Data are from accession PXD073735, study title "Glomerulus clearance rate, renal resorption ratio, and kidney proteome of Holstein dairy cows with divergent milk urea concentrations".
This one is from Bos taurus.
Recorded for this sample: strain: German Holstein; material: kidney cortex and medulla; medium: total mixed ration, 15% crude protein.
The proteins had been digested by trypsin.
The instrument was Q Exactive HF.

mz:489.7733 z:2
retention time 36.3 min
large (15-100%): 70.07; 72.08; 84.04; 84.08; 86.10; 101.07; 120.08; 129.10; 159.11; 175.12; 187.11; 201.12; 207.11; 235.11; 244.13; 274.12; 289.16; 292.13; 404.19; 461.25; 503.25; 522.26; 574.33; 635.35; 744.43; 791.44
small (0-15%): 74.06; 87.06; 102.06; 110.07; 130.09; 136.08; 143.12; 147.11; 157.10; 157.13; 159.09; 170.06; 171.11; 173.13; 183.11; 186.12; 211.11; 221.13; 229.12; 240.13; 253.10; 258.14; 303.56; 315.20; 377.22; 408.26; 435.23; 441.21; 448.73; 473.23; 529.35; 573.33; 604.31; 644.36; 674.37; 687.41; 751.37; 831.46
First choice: FSGIITQGR - very high, 99%
Monoisotopic mass: 977.5294 Da | Mass error: +2.7 ppm | Intensity explained: 36% | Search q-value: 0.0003 | From protein: Probable carboxypeptidase X1 (CPXM1, F6RWZ0) | Measured neutral mass: 977.532 Da
Matched peaks: 175.12 [y1], 461.25 [y4], 574.33 [y5], 687.41 [y6], 744.43 [y7], 831.46 [y8], 235.11 [b2], 292.13 [b3], 274.12 [b3-H2O], 207.11 [a2], 240.13 [internal-SGI-H2O], 258.14 [internal-SGI], 74.06 [immonium T], 84.04 [immonium Q-NH3], 86.10 [immonium L/I], 101.07 [immonium Q], 120.08 [immonium F]